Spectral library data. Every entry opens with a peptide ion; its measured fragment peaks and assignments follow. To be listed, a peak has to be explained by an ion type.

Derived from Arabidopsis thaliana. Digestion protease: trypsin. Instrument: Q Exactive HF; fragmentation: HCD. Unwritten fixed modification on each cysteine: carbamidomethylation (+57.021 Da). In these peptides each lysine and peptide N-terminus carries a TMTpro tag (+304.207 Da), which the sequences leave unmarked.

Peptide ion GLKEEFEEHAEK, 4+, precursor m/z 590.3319
102.056 28 E immonium
110.072 72 H immonium
120.081 21 F immonium
305.214 36 cleaved tag
394.733 7 y4++
451.320 100 y1+
454.314 7 b3++
475.321 5 b2+
515.262 8 y6-NH3++
518.837 5 b4++
562.350 11 y2-H2O+
580.363 23 y2+
583.358 17 b5++
651.399 32 y3+
656.891 8 b6++
721.413 17 b7++
785.934 17 b8++
Est. probability: 0.99

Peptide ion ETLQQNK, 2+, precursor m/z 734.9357
305.214 58 cleaved tag
406.262 24 a1+
434.257 100 b1+
451.320 59 y1+
507.310 11 a2+
517.290 7 b2-H2O+
535.305 80 b2+
548.337 7 y2-NH3+
565.363 74 y2+
620.394 26 a3+
630.378 14 b3-H2O+
648.389 68 b3+
675.410 7 y3-H2O+
676.396 23 y3-NH3+
693.421 61 y3+
725.926 9 p-H2O++
726.423 22 p-NH3++
748.451 19 a4+
776.447 87 b4+
803.471 10 y4-H2O+
804.453 25 y4-NH3+
821.480 44 y4+
876.513 12 a5+
904.506 50 b5+
934.564 24 y5+
990.555 8 a6+
1001.522 6 b6-NH3+
1018.548 31 b6+
1035.612 39 y6+
Est. probability: 0.99

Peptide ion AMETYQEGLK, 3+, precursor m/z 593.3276
101.072 15 Q immonium
102.056 9 E immonium
104.053 3 M immonium
136.076 100 Y immonium
230.114 4 int(QE-CO)
240.098 3 int(QE-H2O)
258.109 6 int(QE)
292.129 7 int(YQ)
305.215 21 cleaved tag
376.252 20 b1+
451.320 77 y1+
507.293 17 b2+
564.405 11 y2+
608.340 4 a3+
621.426 26 y3+
636.335 32 b3+
709.388 4 a4+
719.372 24 b4-H2O+
737.383 41 b4+
750.469 10 y4+
872.450 5 a5+
900.447 7 b5+
Est. probability: 0.99